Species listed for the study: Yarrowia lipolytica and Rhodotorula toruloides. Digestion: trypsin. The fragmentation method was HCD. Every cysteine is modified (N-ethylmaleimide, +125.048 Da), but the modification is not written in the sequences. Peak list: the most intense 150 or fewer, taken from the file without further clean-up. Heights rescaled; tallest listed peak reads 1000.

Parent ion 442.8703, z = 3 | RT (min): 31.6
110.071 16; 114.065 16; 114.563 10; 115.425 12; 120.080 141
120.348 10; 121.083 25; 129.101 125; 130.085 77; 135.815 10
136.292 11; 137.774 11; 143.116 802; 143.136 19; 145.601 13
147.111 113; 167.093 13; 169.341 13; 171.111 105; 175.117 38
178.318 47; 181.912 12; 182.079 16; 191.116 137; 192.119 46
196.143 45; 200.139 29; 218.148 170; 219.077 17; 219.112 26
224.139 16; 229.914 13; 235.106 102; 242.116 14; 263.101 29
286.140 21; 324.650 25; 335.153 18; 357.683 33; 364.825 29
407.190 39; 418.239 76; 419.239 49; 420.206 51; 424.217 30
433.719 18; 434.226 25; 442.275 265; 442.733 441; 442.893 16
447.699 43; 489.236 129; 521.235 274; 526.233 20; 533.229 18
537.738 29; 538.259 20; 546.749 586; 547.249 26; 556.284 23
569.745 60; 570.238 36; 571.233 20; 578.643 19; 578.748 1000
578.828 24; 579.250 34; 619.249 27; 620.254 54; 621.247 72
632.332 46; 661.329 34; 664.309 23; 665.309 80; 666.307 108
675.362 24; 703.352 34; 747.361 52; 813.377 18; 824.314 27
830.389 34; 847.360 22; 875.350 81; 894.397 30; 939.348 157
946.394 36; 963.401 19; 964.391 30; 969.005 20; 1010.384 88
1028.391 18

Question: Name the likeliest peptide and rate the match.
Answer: GLDFM(+15.99)DREEAK, 0.99

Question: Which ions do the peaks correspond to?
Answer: 147.111: y1 +K, 218.148: y2 +A, 632.332: y5 +REE, 747.361: y6 +D, 894.397: y7 +M(+15.99), 447.699: y7(2+), 521.235: y8(2+) +F, 578.748: y9(2+) +D, 171.111: b2 +GL, 286.140: b3 +D, 129.101: y1-H2O, 130.085: y1-NH3, 200.139: y2-H2O, 489.236: y8-CH4SO(2+), 546.749: y9-CH4SO(2+), 569.745: y9-H2O(2+), 570.238: y9-NH3(2+), 143.116: a2, 235.106: int(DF-CO), 263.101: int(DF), 120.080: imm. F, 121.083: imm. F 13C, 547.249: y9-CH4SO(2+) 13C, 579.250: y9(2+) 13C

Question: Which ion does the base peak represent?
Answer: m/z 578.748 is assigned as y9(2+), that is, the last 9 residues (DFMDREEAK), charge 2+.

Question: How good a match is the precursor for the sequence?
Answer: theoretical_mz=442.8713; error=-2.3 ppm.

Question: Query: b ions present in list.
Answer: b2 and b3.

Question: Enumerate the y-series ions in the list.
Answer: y1, y2, y5, y6, y7, y8 and y9.